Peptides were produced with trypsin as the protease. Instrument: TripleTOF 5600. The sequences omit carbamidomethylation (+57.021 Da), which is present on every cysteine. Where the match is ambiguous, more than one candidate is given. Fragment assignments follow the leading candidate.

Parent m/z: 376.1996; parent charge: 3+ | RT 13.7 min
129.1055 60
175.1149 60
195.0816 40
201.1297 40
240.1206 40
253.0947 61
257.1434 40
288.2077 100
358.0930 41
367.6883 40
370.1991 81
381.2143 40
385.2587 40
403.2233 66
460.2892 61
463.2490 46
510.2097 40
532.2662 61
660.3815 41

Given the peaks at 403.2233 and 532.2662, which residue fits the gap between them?
Between the peaks lies a gap of 129.0429, matching glutamate (E), for which the residue mass is 129.0426.

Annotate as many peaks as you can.
m/z 253.0947: b2
m/z 288.2077: y2
m/z 370.1991: precursor-H2O^3
m/z 381.2143: y6^2
m/z 403.2233: y3
m/z 532.2662: y4
m/z 660.3815: y5

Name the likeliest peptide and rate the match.
DHLTKEDLR
How sure: 0.99
Competing matches: nothing close

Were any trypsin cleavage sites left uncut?
Cleavage did not occur after K5; the total is 1.

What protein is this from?
Protein S100-A10 (S100a10, P08207), residues 24 to 32.